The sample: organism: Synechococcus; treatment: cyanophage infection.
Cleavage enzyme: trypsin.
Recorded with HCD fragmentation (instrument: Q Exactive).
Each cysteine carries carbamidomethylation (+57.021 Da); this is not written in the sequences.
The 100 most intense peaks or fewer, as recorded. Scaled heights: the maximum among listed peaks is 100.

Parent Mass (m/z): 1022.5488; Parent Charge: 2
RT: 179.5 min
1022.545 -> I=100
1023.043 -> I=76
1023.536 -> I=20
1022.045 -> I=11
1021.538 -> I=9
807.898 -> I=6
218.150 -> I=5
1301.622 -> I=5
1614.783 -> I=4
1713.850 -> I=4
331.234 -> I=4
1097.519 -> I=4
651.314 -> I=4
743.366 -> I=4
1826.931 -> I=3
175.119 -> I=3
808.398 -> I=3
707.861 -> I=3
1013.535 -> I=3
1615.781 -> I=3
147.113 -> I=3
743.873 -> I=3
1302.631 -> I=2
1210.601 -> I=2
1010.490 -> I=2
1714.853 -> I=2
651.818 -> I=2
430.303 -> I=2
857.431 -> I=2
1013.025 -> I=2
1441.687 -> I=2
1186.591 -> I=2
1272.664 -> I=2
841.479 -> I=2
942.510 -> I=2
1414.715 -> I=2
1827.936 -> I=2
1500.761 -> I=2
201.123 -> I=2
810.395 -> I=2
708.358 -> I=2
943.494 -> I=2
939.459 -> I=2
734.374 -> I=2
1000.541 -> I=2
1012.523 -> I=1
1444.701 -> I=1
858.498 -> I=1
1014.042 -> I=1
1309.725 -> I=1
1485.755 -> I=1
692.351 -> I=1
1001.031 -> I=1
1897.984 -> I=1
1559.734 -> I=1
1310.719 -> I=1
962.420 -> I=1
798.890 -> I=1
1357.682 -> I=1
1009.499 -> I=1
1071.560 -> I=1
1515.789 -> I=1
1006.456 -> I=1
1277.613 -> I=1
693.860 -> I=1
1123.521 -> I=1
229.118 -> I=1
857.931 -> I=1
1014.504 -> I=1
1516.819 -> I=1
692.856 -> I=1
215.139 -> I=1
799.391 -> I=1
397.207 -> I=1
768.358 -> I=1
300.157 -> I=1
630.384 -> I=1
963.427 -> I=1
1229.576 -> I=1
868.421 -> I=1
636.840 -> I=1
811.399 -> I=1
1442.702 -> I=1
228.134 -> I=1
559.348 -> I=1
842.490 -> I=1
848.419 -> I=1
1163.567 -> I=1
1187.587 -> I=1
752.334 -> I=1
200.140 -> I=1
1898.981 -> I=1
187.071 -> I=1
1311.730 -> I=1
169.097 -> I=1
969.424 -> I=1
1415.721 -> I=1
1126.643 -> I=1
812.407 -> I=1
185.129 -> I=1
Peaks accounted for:
precursor++	1022.545
precursor++ isotope	1023.043
b14++	807.898
y2+	218.150
b11+	1301.622
b14+	1614.783
b15+	1713.850
y3+	331.234
b11++	651.314
b13++	743.366
b16+	1826.931
b14++ isotope	808.398
b12++	707.861
precursor-H2O++	1013.535
b14+ isotope	1615.781
y1+	147.113
b13++ isotope	743.873
b11+ isotope	1302.631
b15+ isotope	1714.853
b11++ isotope	651.818
y4+	430.303
b15++	857.431
b10+	1186.591
b7+	841.479
b8+	942.510
b12+	1414.715
b16+ isotope	1827.936
y2-NH3+	201.123
b12++ isotope	708.358
b13-H2O++	734.374
y8+	858.498
precursor-H2O++ isotope	1014.042
b13+	1485.755
b17+	1897.984
b14-H2O++	798.890
b9+	1071.560
int(EV)	229.118
b15++ isotope	857.931
b2+	215.139
b14-H2O++ isotope	799.391
int(DIA)	300.157
y6+	630.384
y5+	559.348
b15-H2O++	848.419
b10+ isotope	1187.587
y2-H2O+	200.140
b17+ isotope	1898.981
b12+ isotope	1415.721
int(IA)	185.129
Rank 1: TLLREEVTEDDIAEVIAK
ID confidence: confident, 99%
Mods: none; Elemental formula: C88H150N22O33
Probable co-eluting peptide: ASLNTDSFISAASFQETTR (2+), giving y1+ 175.119, y7+ 868.421, y8+ 939.459, y9+ 1010.490, y10+ 1097.519, y11+ 1210.601, y12+ 1357.682, y13+ 1444.701, y14+ 1559.734